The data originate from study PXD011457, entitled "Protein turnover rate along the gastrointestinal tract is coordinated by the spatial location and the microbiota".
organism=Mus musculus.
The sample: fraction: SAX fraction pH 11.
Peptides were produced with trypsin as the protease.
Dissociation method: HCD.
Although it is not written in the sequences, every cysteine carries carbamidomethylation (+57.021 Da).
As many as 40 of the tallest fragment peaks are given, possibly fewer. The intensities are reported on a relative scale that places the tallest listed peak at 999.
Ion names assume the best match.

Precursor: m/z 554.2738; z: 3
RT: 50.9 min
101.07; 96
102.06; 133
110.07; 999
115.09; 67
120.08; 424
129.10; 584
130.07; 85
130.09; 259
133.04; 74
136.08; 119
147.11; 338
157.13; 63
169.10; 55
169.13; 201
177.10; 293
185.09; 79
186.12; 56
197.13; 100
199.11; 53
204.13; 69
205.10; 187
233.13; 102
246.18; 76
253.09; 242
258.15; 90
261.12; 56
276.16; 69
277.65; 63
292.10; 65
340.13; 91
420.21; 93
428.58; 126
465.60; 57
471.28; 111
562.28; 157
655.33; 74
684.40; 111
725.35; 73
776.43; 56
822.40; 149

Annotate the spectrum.
129.10 y1-18 | 147.11 y1 | 130.09 y1-17 | 562.28 y6 | 822.40 y8 | 102.06 Imm-E | 136.08 Imm-Y | 420.21 y4 | 258.15 y2-18 | 655.33 b6 | 725.35 y7 | 276.16 y2 | 199.11 b2

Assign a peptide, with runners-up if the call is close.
{"TPGRGWPSPYAASGEK": "99%"}

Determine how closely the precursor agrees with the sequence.
Error in ppm: -0.6 (calculated m/z 554.2741).

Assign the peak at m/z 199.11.
The ion at m/z 199.11 is b2, corresponding to the first 2 residues (TP), charge 1+.

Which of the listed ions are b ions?
b2 and b6.